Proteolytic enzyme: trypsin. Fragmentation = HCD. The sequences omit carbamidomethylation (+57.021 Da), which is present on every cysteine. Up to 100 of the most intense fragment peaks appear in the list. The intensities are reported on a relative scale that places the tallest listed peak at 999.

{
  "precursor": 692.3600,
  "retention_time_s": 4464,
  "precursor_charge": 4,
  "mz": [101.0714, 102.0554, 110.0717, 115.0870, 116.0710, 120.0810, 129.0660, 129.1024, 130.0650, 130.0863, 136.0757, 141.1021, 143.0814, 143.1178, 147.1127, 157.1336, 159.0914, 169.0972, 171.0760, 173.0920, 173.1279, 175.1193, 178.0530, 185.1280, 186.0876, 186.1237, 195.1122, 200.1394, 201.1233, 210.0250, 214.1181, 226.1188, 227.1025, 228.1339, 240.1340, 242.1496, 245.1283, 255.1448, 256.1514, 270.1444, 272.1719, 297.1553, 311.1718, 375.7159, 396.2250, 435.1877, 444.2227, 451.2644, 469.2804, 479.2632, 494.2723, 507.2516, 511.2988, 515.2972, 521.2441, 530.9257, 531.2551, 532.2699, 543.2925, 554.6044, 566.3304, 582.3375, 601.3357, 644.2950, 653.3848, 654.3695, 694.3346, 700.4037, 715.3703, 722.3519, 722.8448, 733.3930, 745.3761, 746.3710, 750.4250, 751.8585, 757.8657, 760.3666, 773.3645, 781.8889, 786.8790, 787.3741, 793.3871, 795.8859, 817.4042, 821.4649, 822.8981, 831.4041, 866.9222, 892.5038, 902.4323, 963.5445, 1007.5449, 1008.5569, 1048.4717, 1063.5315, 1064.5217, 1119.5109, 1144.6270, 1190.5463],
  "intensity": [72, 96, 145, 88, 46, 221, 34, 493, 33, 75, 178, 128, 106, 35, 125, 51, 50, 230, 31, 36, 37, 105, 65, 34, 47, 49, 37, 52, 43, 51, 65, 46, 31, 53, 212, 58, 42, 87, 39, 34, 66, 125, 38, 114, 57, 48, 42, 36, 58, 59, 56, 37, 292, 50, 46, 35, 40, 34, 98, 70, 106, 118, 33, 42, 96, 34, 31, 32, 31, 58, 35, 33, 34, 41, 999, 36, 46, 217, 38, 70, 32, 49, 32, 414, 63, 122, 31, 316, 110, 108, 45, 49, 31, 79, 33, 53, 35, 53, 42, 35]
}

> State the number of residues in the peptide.
Residue count: 31.

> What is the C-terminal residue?
R = arginine.

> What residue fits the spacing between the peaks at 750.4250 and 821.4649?
The separation is 71.0399, consistent with alanine (A) at residue mass 71.0371.

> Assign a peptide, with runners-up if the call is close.
FPAQVPSAHQPSASGGAAAAAAAPAAPAAPR
Certainty: 99%

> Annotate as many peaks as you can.
Imm-Q (101.0714); Imm-H (110.0717); int. AA-CO (115.0870); Imm-F (120.0810); int. GA (129.0660); int. PA-CO (141.1021); int. AA (143.0814); int. PA (169.0972); y1 (175.1193); int. GGA (186.0876); int. QV-CO (200.1394); int. AAA (214.1181); int. QP (226.1188); int. QV (228.1339); int. AAP (240.1340); b2 (245.1283); y2-NH3 (255.1448); y5(2+) (256.1514); y2 (272.1719); int. PAQ (297.1553); int. AAAP (311.1718); y8(2+) (375.7159); int. PAQV (396.2250); b4 (444.2227); int. PAAPAA (479.2632); y5-NH3 (494.2723); y5 (511.2988); a5 (515.2972); int. PSAHQ (521.2441); b10(2+) (532.2699); b5 (543.2925); y6 (582.3375); b14-H2O(2+) (694.3346); b15-H2O(2+) (722.8448); y8-NH3 (733.3930); y8 (750.4250); b16-NH3(2+) (751.8585); b16(2+) (760.3666); b17-H2O(2+) (786.8790); b17-NH3(2+) (787.3741); b17(2+) (795.8859); y9 (821.4649); b18-NH3(2+) (822.8981); b18(2+) (831.4041); b19(2+) (866.9222); y10 (892.5038); y11 (963.5445); b10 (1063.5315)

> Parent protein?
E3 ubiquitin-protein ligase ZNRF2 (ZNRF2, Q8NHG8), residues 49 to 79.

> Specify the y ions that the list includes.
y1, y2, y5, y6, y8, y9, y10 and y11.